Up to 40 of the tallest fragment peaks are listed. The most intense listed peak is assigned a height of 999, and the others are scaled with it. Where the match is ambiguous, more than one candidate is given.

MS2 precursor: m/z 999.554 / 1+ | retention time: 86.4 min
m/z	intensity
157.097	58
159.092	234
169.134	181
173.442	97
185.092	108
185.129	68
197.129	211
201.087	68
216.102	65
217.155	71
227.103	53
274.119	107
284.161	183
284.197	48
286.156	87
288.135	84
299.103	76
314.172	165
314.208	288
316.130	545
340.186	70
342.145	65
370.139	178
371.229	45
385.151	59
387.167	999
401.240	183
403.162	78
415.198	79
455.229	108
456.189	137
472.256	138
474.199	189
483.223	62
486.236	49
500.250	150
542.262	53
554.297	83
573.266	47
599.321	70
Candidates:
1. WEALVSPVV - secure
Modifications: none
Chemical formula: C48H74N10O13
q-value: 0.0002
Observed mass: 998.547 Da
Identified fragments:
157.097 int SP-CO
159.092 imm. W
169.134 int PV-CO
185.092 int SP
185.129 int AL
197.129 int PV
201.087 int EA
217.155 y2
284.161 int VSP
284.197 int ALV
288.135 a2
314.172 int EAL
314.208 y3
316.130 b2
371.229 int ALVS
387.167 b3
401.240 y4
472.256 a4
500.250 b4
599.321 b5

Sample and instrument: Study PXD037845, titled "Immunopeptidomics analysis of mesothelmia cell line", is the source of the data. Organism(s): Homo sapiens. Take into account that no protease digestion was applied to these peptides. Which instrument? Orbitrap Fusion.